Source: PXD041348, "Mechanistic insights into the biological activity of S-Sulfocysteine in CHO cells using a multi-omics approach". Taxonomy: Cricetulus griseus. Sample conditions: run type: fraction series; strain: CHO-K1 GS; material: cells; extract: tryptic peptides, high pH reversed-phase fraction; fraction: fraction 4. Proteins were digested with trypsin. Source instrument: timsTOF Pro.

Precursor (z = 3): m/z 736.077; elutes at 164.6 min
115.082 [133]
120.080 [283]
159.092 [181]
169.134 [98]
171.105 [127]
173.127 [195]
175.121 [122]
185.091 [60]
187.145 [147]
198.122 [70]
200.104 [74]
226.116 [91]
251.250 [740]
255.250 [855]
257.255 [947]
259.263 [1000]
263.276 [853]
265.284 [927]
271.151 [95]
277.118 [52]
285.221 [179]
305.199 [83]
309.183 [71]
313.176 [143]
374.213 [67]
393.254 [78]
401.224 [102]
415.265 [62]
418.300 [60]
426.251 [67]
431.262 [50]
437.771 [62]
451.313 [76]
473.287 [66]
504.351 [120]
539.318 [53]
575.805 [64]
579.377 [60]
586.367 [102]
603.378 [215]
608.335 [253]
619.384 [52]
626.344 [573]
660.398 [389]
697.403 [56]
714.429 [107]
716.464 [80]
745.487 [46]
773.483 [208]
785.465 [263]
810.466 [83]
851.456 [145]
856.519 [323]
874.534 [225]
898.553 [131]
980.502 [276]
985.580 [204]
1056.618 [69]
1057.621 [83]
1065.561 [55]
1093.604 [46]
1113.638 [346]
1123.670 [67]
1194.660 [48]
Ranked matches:
#1 [TMTpro]-FSSPQELGASLAQLVAQR - 99%
PTMs: a TMTpro tag on the N-terminus
Elemental formula: C91[13C]7H161N25[15N]2O30
Theoretical neutral mass: 2205.2078 Da
Share of listed intensity explained: 25%
Bonds covered: 14 of 17
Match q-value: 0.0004
Protein's organism: Cricetulus griseus
Precursor neutral mass: 2205.209 Da
Stretches of unproven order: F1-S2, P4-Q5, A16-Q17
Fragment assignments: 626.34 -> b3+, 1113.64 -> y11+, 120.08 -> F immonium, 980.50 -> b6+, 785.47 -> y7+, 608.34 -> b3-H2O+, 985.58 -> y9+, 851.46 -> b5+, 898.55 -> y8+, 175.12 -> y1+, 714.43 -> y6+, 586.37 -> y5+, 1057.62 -> y10+ iso1, 1056.62 -> y10+, 374.21 -> y3+, 473.29 -> y4+, 697.40 -> y6-NH3+, 539.32 -> b2+, 1093.60 -> b7+